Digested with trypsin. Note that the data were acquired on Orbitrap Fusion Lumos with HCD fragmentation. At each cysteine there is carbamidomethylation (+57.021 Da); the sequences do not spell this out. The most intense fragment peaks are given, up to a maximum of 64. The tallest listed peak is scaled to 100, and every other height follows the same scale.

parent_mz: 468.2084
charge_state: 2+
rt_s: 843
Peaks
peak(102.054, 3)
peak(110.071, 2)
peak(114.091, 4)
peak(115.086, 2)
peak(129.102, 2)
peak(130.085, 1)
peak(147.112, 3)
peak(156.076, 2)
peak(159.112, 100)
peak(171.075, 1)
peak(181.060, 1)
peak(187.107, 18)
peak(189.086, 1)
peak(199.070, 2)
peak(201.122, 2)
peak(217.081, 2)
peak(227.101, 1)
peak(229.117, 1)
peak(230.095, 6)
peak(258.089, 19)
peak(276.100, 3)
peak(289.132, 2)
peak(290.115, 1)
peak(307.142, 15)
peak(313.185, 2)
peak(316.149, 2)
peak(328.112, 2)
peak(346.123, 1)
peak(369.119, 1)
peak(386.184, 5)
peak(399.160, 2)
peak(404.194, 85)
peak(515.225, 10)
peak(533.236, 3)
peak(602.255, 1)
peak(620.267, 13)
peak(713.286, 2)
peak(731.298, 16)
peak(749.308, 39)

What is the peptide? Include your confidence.
SVESEPCK, probability 99%

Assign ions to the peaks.
immonium E = 102.054, y1-H2O = 129.102, y1-NH3 = 130.085, y1 = 147.112, a2 = 159.112, b2 = 187.107, int ES-CO = 189.086, int ES-H2O = 199.070, int VE-CO = 201.122, int ES = 217.081, int EP = 227.101, int VE = 229.117, int PC-CO = 230.095, int PC = 258.089, y2-H2O = 289.132, y2-NH3 = 290.115, y2 = 307.142, b3 = 316.149, int ESE-H2O = 328.112, int ESE = 346.123, y3-H2O = 386.184, y3 = 404.194, y4-H2O = 515.225, y4 = 533.236, y5-H2O = 602.255, y5 = 620.267, y6-H2O = 731.298, y6 = 749.308

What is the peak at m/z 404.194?
The ion observed at m/z 404.194 is y3. It represents the last 3 residues (PCK), charge 1+.

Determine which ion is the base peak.
m/z 159.112, ion a2, the first 2 residues (SV), charge 1+, minus CO.